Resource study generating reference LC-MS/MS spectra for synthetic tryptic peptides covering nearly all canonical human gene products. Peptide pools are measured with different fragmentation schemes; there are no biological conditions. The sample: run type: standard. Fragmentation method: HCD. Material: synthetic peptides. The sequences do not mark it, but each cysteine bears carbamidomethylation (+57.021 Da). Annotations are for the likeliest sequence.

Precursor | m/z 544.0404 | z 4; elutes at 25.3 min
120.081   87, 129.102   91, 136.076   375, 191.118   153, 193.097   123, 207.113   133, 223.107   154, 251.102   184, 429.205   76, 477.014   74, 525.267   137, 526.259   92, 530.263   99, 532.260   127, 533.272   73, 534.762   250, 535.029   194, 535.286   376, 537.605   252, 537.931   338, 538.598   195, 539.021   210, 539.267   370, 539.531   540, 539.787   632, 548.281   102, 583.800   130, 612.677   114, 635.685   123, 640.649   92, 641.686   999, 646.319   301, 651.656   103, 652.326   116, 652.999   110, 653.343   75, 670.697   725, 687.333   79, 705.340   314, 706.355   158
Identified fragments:
612.68  y16+++
641.69  y17+++
670.70  y18+++
251.10  b2
129.10  y1-H2O
687.33  y6-NH3
223.11  a2
539.53  parent-H2O++++
539.79  parent-NH3++++
120.08  immonium F
136.08  immonium Y
Putative IDs:
#1 YSSSLTTHKIIHTGQQPFK (60%)